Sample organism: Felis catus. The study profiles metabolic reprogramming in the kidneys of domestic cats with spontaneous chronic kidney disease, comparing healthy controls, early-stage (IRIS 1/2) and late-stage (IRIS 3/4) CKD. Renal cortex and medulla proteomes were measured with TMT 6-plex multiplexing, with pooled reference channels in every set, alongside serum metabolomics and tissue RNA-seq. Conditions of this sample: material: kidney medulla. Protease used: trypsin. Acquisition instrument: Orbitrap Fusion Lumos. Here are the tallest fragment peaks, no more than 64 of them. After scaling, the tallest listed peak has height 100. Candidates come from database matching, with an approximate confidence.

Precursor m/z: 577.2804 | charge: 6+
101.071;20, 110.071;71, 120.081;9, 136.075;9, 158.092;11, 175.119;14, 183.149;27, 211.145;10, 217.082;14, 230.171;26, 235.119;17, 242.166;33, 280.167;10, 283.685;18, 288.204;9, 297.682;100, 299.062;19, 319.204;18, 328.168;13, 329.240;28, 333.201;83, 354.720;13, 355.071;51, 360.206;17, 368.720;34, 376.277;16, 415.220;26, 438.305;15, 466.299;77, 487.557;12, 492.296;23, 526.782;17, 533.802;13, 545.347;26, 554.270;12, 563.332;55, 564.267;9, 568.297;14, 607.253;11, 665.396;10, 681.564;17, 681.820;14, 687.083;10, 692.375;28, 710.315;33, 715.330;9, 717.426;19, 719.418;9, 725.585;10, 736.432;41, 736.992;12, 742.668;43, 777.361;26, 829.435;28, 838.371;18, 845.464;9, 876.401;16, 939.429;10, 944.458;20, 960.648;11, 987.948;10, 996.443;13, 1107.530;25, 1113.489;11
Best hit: (tmt)-VHQAAPLSEAPHDDAHGNFQYDHEAFLGR
Estimated confidence: 99%
Modifications: a TMT 6/10/11-plex tag on the N-terminus
Calculated mass: 3457.6391 Da
Explained intensity: 69%
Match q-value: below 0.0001
Protein match: EF-hand domain-containing protein (RCN3, A0ABI7ZP81)
Location: 34-62
Order not shown by the fragments: P6-L7, S8-A10, D13-A15, G17-Q20, F26-G28
Peak labels: 175.119 is y(1); 492.296 is y(4); 563.332 is y(5); 692.375 is y(6); 829.435 is y(7); 415.220 is y(7)^2+; 944.458 is y(8); 1107.530 is y(9); 554.270 is y(9)^2+; 777.361 is y(13)^2+; 564.267 is y(14)^3+; 996.443 is y(17)^2+; 710.315 is y(18)^3+; 1113.489 is y(19)^2+; 742.668 is y(19)^3+; 838.371 is y(22)^3+; 329.240 is b(1); 466.299 is b(2); 297.682 is b(3)^2+; 665.396 is b(4); 333.201 is b(4)^2+; 736.432 is b(5); 368.720 is b(5)^2+; 158.092 is y(1)-NH3; 360.206 is b(5)-NH3^2+; 438.305 is a(2); 183.149 is internal-PL-CO; 211.145 is internal-PL; 217.082 is internal-SE; 235.119 is internal-PH; 101.071 is immonium Q; 110.071 is immonium H; 120.081 is immonium F; 136.075 is immonium Y; 230.171 is intact tag